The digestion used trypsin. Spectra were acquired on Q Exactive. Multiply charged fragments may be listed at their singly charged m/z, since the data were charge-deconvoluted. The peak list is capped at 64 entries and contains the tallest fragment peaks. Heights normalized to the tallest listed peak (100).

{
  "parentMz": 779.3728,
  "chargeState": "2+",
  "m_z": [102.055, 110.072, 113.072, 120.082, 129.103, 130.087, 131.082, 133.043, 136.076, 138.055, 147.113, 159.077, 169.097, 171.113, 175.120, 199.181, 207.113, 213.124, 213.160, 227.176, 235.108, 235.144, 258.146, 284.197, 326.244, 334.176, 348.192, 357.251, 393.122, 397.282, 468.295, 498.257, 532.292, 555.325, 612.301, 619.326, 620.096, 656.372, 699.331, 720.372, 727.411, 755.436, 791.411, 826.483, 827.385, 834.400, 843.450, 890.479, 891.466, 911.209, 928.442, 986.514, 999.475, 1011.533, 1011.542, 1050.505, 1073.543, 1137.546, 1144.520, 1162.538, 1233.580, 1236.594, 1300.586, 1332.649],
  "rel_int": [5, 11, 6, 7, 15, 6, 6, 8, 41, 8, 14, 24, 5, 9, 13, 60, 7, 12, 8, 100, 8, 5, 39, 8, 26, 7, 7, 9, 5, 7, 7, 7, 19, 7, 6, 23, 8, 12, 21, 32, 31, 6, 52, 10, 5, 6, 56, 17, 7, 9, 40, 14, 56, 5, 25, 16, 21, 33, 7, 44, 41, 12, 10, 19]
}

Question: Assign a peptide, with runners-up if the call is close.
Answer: {"SAVYSC(+57.02)VATSPM(+15.99)LR": "firm"}

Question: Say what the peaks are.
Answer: 131.08 a2, 133.04 immonium C(cam), 136.08 immonium Y, 159.08 b2, 175.12 y1, 258.15 b3, 334.18 internal-AVY, 468.30 y4-CH4SO, 532.29 y4, 555.33 y5-CH4SO, 619.33 y5, 656.37 y6-CH4SO, 720.37 y6, 727.41 y7-CH4SO, 791.41 y7, 826.48 y8-CH4SO, 890.48 y8, 986.51 y9-CH4SO, 1050.51 y9, 1073.54 y10-CH4SO, 1137.55 y10

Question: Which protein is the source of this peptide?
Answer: Flagellar attachment zone protein 1 conserved domain-containing protein (1F7.250, Q586D0), residues 1633 to 1646.